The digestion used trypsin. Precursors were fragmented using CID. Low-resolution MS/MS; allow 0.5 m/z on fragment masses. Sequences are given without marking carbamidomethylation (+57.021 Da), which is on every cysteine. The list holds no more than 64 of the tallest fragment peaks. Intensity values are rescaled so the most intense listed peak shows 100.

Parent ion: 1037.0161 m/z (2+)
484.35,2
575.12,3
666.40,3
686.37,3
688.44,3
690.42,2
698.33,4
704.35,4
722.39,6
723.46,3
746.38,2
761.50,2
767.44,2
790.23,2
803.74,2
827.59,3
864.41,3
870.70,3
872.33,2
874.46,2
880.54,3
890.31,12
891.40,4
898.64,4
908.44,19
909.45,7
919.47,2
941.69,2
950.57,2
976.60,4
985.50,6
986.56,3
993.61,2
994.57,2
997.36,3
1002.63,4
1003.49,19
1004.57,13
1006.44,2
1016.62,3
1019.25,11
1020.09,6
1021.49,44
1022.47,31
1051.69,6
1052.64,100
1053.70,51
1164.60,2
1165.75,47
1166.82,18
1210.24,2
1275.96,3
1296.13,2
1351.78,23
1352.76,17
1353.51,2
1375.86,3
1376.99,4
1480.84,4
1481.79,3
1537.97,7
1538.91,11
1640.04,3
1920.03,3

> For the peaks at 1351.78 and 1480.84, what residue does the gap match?
Observed difference: 129.06. Matching residue: glutamate (E). Residue mass: 129.04.

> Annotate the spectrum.
y4	484.35
b7-H2O	704.35
b7	722.39
b7 13C	723.46
y7	827.59
y15++	870.70
a8	880.54
b8-H2O	890.31
b8	908.44
b8 13C	909.45
b9-H2O	1003.49
b9-H2O 13C	1004.57
b9	1021.49
b9 13C	1022.47
y9	1052.64
y9 13C	1053.70
y10	1165.75
y10 13C	1166.82
y11	1351.78
y11 13C	1352.76
b12	1375.86
y12	1480.84
y12 13C	1481.79
y13	1537.97

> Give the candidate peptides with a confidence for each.
AFDTTGEWLPQETLDTIK[+8.0142] - 0.99

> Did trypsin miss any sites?
Missed sites: 0.

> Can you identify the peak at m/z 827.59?
Peak m/z 827.59 -> y7: the last 7 residues (ETLDTIK), charge 1+.